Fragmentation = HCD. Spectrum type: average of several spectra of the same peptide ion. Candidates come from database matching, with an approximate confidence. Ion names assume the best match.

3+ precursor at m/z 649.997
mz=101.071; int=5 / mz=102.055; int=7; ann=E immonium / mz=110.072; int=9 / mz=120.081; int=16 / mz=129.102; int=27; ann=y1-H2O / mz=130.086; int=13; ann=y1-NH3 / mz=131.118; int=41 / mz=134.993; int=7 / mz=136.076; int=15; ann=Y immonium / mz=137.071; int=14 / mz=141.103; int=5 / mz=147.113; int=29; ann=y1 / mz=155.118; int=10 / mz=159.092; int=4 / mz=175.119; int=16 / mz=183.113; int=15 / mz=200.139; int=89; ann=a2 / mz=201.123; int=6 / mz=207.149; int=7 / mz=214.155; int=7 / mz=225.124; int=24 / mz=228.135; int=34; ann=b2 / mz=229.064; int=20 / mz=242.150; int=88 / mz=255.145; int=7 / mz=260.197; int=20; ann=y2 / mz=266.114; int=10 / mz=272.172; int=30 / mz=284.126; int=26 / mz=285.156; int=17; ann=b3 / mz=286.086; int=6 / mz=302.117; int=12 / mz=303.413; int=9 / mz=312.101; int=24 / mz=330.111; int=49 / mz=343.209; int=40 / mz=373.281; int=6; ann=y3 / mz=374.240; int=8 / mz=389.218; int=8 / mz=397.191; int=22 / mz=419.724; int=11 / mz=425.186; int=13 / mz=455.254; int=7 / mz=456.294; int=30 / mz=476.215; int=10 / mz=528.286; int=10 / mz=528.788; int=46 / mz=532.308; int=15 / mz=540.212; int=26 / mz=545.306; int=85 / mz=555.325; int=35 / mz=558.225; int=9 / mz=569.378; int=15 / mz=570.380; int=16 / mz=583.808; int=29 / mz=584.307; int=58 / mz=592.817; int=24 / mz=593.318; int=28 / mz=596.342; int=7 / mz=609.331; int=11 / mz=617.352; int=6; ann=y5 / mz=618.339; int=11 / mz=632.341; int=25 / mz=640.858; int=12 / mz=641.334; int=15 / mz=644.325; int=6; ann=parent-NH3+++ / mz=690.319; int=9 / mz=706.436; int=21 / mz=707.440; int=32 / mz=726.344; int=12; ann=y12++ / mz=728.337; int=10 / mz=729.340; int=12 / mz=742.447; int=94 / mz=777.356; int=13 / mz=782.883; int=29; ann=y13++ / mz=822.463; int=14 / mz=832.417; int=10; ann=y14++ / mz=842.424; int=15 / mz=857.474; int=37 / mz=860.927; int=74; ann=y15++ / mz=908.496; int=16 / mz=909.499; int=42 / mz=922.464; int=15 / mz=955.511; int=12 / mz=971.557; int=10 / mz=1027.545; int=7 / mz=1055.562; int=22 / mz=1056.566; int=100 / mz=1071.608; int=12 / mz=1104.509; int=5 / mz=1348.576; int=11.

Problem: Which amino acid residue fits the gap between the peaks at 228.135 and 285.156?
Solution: The spacing comes out at 57.021. That corresponds to glycine (G), residue mass 57.021.

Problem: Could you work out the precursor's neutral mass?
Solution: 1946.969 Da, found by subtracting 1.00728 from the m/z and multiplying the difference by 3.

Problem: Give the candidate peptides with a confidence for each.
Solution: NLGVINGRNYDDEDILK
Confidence: 99%

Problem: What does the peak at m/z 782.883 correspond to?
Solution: At m/z 782.883 the ion is y13++, which denotes the last 13 residues (INGRNYDDEDILK), charge 2+.

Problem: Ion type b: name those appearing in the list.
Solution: b2 and b3.